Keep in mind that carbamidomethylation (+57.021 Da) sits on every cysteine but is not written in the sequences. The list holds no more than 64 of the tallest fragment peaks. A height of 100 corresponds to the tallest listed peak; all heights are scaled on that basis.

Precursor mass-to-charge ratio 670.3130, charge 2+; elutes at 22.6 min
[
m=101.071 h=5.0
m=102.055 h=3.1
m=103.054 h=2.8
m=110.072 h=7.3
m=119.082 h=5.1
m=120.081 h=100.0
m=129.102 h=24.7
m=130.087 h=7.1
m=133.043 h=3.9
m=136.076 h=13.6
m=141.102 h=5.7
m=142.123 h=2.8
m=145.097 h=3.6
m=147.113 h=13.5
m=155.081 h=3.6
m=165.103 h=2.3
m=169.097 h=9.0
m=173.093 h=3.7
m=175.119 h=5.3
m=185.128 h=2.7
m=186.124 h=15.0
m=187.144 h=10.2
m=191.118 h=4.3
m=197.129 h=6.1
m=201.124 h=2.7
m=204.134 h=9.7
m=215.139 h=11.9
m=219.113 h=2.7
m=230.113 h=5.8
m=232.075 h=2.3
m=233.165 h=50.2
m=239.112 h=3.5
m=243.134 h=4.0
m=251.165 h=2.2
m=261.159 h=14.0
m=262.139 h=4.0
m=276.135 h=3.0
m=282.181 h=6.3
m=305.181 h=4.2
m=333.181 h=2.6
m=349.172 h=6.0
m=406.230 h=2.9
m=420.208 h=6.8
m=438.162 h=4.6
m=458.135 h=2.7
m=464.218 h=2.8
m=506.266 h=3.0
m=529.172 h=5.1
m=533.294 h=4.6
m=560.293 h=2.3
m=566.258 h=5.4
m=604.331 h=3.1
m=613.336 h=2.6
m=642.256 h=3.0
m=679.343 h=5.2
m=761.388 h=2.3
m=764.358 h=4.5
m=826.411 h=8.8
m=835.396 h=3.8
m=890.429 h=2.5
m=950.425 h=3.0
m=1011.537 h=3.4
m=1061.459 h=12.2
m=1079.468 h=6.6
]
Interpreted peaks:
mz,ion
147.113,y(1)
262.139,y(2)
349.172,y(3)
420.208,y(4)
533.294,y(5)
604.331,y(6)
764.358,y(7)
835.396,y(8)
950.425,y(9)
1079.468,y(10)
261.159,b(2)
129.102,y(1)-H2O
130.087,y(1)-NH3
1061.459,y(10)-H2O
233.165,a(2)
185.128,AL internal
215.139,LT(+27.99)-CO internal
232.075,AC internal
243.134,LT(+27.99) internal
120.081,F immonium
133.043,C(cam) immonium
Peptide: FLT(+27.99)DACALASDK 90%
Modifications: formylation on T3 | Chemical formula: C57H90N14O21S | Monoisotopic mass: 1338.6126 Da | Backbone bonds with an ion: 10 of 11 | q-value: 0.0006 | Protein match: Talin rod domain-containing protein 1 (TLNRD1, Q9H1K6) | Protein positions: 193-204 | Precursor neutral mass: 1338.611 Da

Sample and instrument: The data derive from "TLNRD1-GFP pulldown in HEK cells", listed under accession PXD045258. In terms of species, the sample is from Homo sapiens. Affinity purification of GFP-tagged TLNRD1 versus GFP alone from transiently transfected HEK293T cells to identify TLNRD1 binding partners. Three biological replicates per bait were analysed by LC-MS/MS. The sample: strain: HEK293T; material: cell lysate; genotype: transient expression of GFP-TLNRD1; treatment: GFP-TLNRD1 bait; medium: DMEM with 10% fetal bovine serum; extract: GFP-Trap pulldown. Peptides were produced with trypsin as the protease. MS/MS on Orbitrap Fusion Lumos, fragmentation by HCD.